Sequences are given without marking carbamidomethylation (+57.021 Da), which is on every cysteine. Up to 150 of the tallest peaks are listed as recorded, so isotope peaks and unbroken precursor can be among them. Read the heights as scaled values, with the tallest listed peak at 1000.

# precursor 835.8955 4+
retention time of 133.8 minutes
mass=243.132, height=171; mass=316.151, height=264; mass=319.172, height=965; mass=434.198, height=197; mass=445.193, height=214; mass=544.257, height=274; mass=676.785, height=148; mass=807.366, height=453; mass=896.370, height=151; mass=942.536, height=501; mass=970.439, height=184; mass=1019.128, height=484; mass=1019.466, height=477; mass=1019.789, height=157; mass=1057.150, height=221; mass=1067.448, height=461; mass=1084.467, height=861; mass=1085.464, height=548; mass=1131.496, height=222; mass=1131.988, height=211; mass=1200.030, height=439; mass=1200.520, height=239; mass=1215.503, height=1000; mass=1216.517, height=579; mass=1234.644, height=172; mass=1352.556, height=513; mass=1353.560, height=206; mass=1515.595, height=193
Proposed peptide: TALSDIEVIHKDVEGAFYHMNYMLEDGSR - high
Mods: none | Elemental formula: C146H222N38O48S2 | Calculated mass: 3339.5540 Da | Intensity explained: 82% | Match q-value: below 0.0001 | Species: Streptococcus mutans | Measured neutral mass: 3339.553 Da | Order not fixed by the main ion series: T1-L3, S4-I9, D12-Y18, M23-E25, G27-R29
Peak labels: y3 319.172, y4 434.198, y7 807.366, y8 970.439, y9 1084.467, y10 1215.503, y11 1352.556, y11^2+ 676.785, y18^2+ 1067.448, y19^2+ 1131.496, y20^2+ 1200.030, y26^3+ 1019.128, int. IE 243.132, int. LSD 316.151, int. SDIE 445.193, y26^3+ M+1 1019.466, y9 M+1 1085.464, y19^2+ M+1 1131.988, y10 M+1 1216.517, y11 M+1 1353.560

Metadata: The sample under study is from Streptococcus mutans serotype C. Recorded for this sample: material: cytoplasmic membrane; medium: Terleckyj defined medium; genotype: sfp deletion. The digestion used trypsin. Mass spectrometer: Q Exactive HF.